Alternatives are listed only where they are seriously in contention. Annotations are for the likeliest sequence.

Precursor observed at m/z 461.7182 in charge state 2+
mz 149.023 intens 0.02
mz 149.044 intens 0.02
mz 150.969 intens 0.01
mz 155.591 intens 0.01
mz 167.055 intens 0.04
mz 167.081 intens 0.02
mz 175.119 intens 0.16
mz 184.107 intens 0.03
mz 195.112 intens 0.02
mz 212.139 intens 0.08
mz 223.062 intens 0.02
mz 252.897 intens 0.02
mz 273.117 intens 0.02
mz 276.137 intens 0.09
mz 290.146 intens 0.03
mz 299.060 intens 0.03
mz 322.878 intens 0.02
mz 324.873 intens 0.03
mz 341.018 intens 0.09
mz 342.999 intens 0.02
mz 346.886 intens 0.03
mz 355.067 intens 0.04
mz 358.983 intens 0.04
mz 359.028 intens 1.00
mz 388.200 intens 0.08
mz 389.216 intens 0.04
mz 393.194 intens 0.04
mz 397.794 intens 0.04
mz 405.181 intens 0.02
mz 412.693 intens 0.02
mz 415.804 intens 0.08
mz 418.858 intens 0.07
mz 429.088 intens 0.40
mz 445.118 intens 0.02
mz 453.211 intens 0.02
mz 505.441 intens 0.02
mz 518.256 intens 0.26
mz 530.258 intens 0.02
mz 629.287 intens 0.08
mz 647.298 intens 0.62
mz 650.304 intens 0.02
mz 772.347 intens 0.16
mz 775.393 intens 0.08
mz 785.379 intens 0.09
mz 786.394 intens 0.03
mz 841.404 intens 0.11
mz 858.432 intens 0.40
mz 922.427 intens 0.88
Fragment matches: 175.119 -> y1, 212.139 -> b2-CH4SO, 273.117 -> y2-NH3, 276.137 -> b2, 290.146 -> y2, 388.200 -> y6²⁺, 389.216 -> y3, 405.181 -> b3, 518.256 -> y4, 629.287 -> y5-H2O, 647.298 -> y5, 775.393 -> y6, 922.427 -> p
Top candidate: M[Oxidation]KEEVDR
Confidence: 0.99
Molecular formula: C36H63N11O15S; Cleavages seen: 6 of 6; Protein: Acetyl-CoA carboxylase 1 (ACACA, Q13085); Termini: one end was not made by the enzyme; Residues whose order the peaks leave open: none

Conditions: Material from Homo sapiens was analysed. Sample conditions: strain: HCT116; material: cells; treatment: doxorubicin and biotin; dose: doxorubicin 1 µM; biotin 50 µM; time: 24 h; medium: McCoy's 5A with dialyzed FBS; extract: streptavidin enrichment of biotinylated proteins. Digested with trypsin. Recorded on Q Exactive. Processing: isotope clusters collapsed and converted to charge 1; other peaks left as measured.